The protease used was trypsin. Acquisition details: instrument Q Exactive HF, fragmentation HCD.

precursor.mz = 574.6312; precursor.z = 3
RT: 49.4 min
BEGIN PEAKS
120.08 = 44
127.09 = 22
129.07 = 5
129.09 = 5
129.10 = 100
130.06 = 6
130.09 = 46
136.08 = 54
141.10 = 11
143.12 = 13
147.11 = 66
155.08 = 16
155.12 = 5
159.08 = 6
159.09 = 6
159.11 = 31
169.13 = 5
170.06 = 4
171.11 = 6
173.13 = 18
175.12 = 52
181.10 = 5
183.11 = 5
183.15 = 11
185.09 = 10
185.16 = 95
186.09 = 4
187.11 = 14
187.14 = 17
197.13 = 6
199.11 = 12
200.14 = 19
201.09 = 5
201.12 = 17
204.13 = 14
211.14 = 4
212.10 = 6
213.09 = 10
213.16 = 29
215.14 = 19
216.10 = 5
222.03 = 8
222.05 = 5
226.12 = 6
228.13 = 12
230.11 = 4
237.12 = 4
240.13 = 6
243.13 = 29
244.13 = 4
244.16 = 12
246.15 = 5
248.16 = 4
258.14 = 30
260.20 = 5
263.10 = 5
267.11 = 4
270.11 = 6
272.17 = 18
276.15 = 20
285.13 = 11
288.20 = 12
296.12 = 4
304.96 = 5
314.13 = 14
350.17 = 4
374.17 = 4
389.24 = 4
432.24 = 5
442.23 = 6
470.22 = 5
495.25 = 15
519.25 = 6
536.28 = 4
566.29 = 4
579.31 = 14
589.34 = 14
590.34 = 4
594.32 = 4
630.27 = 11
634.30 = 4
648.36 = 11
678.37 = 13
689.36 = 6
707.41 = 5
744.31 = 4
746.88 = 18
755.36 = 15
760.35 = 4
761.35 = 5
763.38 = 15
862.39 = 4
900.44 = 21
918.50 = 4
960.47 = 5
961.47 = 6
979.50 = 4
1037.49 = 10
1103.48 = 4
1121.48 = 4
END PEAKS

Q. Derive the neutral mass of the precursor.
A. The value is 1720.872 Da, the product of (m/z − 1.00728) and 3.

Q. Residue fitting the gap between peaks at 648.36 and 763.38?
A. Observed 115.02, residue mass 115.03, matched to asparagine (N) with deamidation.

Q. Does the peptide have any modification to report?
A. Yes: deamidation on N9.

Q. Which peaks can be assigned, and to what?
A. 129.10 y1-H2O, 130.09 y1-NH3, 147.11 y1, 185.16 a2, 213.16 b2, 258.14 y2-H2O, 276.15 y2, 374.17 internal-LEM, 389.24 y3, 519.25 y9++, 634.30 y11++, 648.36 y6, 755.36 y13++, 763.38 y7, 900.44 y8, 1037.49 y9

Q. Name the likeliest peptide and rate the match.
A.
  LVLEMVHHN[Deamidated]TASLEK (confidence 0.99)

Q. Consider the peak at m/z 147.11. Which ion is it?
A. For m/z 147.11, the assignment is y1: the last residue (K), charge 1+.

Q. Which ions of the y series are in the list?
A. y1, y2, y3, y6, y7, y8, y9, y11 and y13.

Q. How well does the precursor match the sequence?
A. theoretical_mz=574.6345; error=-5.8 ppm.

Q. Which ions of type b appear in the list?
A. b2.